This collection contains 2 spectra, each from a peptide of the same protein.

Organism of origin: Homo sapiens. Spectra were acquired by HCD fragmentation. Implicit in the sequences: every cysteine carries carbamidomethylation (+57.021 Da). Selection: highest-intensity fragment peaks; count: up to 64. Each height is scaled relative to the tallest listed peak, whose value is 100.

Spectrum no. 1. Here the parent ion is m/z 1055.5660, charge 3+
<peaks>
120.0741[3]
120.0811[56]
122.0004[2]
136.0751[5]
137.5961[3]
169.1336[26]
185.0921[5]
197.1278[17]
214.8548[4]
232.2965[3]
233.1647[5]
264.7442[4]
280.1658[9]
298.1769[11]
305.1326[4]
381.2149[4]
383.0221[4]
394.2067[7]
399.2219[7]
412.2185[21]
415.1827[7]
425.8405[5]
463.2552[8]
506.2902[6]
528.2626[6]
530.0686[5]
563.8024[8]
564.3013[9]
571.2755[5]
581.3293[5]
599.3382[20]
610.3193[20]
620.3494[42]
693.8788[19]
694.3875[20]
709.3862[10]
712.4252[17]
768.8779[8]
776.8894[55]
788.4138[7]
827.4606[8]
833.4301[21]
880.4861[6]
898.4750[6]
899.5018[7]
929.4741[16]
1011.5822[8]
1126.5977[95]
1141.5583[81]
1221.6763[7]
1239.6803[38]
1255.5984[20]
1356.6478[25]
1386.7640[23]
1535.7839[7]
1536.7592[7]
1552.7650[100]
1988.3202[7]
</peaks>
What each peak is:
* 463.2552 = y4
* 610.3193 = y5
* 709.3862 = y6
* 929.4741 = y8
* 1141.5583 = y10
* 571.2755 = y10^2
* 1255.5984 = y11
* 1356.6478 = y12
* 1552.7650 = y14
* 776.8894 = y14^2
* 833.4301 = y15^2
* 185.0921 = b2
* 298.1769 = b3
* 399.2219 = b4
* 599.3382 = b6
* 712.4252 = b7
* 827.4606 = b8
* 898.4750 = b9
* 1011.5822 = b10
* 1126.5977 = b11
* 1239.6803 = b12
* 1386.7640 = b13
* 280.1658 = b3-H2O
* 381.2149 = b4-H2O
* 581.3293 = b6-H2O
* 880.4861 = b9-H2O
* 1221.6763 = b12-H2O
* 169.1336 = int PV-CO
* 197.1278 = int PV
* 412.2185 = int PVTN
* 415.1827 = int DALD
* 120.0811 = Imm-F
* 136.0751 = Imm-Y
What it could be:
#1 PSITSILDALDIFLLPVTNPDGYVFSQTK (near certain)

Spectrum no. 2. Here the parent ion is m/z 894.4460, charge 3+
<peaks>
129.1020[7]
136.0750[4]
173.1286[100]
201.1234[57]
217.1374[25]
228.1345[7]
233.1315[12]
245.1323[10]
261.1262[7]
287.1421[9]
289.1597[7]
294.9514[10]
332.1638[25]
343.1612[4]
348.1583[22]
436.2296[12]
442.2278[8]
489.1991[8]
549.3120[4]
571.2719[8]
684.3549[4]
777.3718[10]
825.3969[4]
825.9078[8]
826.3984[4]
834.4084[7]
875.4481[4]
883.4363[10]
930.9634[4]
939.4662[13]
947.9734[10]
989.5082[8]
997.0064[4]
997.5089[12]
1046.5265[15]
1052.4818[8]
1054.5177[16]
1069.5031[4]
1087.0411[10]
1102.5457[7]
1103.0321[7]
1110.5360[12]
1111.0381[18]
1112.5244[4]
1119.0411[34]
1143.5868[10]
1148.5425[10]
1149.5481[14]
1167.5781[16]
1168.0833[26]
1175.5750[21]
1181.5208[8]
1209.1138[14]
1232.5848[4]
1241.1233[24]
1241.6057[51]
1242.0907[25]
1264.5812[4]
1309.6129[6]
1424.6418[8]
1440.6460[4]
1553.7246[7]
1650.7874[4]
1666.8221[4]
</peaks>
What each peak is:
* 289.1597 = y2
* 436.2296 = y3
* 549.3120 = y4
* 1052.4818 = y8
* 1181.5208 = y9
* 1309.6129 = y10
* 1424.6418 = y11
* 1650.7874 = y13
* 825.9078 = y13^2
* 875.4481 = y14^2
* 939.4662 = y15^2
* 1046.5265 = y17^2
* 1111.0381 = y18^2
* 1167.5781 = y19^2
* 201.1234 = b2
* 348.1583 = b3
* 332.1638 = y5-NH3^2
* 930.9634 = y15-NH3^2
* 1232.5848 = y20-NH3^2
* 173.1286 = a2
* 217.1374 = int ML-CO
* 228.1345 = int VQ
* 233.1315 = int IM[Oxidation]-CO
* 245.1323 = int ML
* 261.1262 = int IM[Oxidation]
* 343.1612 = int DVQ
* 442.2278 = int DVQV
* 1168.0833 = y19^2+i
What it could be:
#1 SIM[Oxidation]IEDVQVLLDKENEEMLFNR (near certain)

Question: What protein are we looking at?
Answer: Carboxypeptidase A2 (CPA2, P48052).

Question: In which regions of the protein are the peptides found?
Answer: SIMIEDVQVLLDKENEEMLFNR (89-110), PSITSILDALDIFLLPVTNPDGYVFSQTK (204-232).

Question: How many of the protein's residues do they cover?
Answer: covered=51; length=419 residues; coverage=12%